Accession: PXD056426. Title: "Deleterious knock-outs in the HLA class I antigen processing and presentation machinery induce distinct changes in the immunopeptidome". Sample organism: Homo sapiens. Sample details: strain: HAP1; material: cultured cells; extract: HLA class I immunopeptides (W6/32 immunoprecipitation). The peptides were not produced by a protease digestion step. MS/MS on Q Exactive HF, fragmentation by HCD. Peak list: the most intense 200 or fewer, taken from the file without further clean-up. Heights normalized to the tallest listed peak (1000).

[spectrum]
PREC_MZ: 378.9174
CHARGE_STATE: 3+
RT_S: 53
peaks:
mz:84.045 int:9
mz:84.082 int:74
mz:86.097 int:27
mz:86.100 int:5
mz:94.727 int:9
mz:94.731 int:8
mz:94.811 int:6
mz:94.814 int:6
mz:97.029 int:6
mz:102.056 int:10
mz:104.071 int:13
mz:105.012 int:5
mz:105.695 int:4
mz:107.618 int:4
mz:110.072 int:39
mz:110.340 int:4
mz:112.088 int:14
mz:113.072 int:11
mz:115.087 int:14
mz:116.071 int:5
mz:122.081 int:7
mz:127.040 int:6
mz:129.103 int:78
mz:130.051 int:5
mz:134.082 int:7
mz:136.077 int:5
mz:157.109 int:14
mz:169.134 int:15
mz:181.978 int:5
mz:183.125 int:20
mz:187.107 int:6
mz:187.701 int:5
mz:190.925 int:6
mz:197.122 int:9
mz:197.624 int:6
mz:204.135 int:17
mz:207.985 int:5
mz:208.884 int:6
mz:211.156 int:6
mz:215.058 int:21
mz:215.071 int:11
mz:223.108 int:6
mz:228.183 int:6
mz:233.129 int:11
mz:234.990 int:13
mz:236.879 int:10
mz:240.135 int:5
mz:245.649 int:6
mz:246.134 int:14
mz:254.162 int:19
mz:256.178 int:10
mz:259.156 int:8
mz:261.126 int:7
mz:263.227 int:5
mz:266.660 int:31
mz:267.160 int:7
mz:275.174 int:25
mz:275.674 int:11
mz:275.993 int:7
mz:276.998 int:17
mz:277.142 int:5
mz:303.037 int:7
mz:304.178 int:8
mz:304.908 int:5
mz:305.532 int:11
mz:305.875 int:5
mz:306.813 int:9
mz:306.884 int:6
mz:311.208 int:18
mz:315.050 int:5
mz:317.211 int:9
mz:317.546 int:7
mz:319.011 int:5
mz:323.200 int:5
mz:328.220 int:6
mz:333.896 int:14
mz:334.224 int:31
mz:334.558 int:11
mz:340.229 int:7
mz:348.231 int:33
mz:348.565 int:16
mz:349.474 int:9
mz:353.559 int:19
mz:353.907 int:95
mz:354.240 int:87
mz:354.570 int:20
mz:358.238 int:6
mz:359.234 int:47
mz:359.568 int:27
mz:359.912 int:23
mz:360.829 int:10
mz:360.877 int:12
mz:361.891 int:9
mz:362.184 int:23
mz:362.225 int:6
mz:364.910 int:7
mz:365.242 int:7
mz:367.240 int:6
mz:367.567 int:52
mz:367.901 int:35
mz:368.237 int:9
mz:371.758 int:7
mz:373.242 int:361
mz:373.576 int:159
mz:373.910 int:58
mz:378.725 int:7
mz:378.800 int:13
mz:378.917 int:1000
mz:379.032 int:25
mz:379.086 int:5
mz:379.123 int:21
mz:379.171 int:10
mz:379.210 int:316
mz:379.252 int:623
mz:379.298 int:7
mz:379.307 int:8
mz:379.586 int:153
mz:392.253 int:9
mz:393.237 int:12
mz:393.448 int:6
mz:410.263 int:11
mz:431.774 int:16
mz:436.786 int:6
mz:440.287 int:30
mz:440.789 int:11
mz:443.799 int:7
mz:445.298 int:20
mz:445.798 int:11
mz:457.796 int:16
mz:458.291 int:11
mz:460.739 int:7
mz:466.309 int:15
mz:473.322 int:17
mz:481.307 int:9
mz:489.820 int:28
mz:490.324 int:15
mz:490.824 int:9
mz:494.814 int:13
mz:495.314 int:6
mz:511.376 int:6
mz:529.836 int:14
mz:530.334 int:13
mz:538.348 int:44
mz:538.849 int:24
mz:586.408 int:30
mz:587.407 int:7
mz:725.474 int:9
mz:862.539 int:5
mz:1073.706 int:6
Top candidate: RVHRLLRKG - 0.99
Mods: none | Formula: C49H91N21O10 | Backbone bonds with an ion: 6 of 8 | Residues whose order the peaks leave open: L6-R7, K8-G9
Fragment annotation: 84.082 K-NH3 immonium | 86.097 L/I immonium | 110.072 H immonium | 112.088 R-NH3 immonium | 187.107 y2-NH3 | 197.122 b3(2+) | 204.135 y2 | 228.183 a2 | 256.178 b2 | 266.660 b4-NH3(2+) | 267.160 b4-NH3(2+) M+1 | 275.174 b4(2+) | 275.674 b4(2+) M+1 | 323.200 b5-NH3(2+) | 365.242 a3 | 371.758 y6(2+) | 373.242 p-NH3(3+) | 373.576 p-NH3(3+) M+1 | 373.910 p-NH3(3+) M+2 | 378.917 p(3+) | 393.237 b3 | 431.774 y7-NH3(2+) | 440.287 y7(2+) | 440.789 y7(2+) M+1 | 457.796 b7-NH3(2+) | 466.309 b7(2+) | 473.322 y4 | 481.307 y8-NH3(2+) | 489.820 y8(2+) | 490.324 y8(2+) M+1 | 490.824 y8(2+) M+2 | 511.376 int. LLRK | 586.408 y5 | 587.407 y5 M+1 | 725.474 y6-NH3 | 862.539 y7-NH3